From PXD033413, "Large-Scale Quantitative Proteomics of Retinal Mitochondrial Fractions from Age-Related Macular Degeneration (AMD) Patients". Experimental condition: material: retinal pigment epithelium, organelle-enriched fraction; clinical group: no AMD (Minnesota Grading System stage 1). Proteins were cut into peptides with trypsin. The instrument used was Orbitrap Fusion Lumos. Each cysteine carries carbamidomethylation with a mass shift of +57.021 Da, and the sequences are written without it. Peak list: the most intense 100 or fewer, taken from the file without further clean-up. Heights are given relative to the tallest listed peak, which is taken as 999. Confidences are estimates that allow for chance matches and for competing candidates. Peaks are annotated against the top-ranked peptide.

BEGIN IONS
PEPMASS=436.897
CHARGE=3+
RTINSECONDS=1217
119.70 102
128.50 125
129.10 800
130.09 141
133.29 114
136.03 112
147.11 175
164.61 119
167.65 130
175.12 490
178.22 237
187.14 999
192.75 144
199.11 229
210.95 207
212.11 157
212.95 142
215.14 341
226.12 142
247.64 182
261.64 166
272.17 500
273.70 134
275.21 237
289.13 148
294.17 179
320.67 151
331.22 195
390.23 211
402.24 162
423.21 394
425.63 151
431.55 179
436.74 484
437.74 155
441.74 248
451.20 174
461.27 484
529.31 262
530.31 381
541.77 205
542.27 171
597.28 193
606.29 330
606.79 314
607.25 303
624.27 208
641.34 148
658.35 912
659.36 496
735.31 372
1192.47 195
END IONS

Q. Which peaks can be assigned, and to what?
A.
* 658.35 = y5
* 659.36 = y5 isotope
* 175.12 = y1
* 423.21 = b3
* 530.31 = y4
* 294.17 = b2
* 261.64 = b4++
* 402.24 = y3
* 212.11 = b3++
* 641.34 = y5-NH3

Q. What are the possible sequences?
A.
1) RHEVEQQNIR: 0.99

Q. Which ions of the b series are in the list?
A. b2, b3 and b4.

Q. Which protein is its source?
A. Serine/threonine-protein kinase TAO3 (TAOK3, Q9H2K8), residues 623 to 632.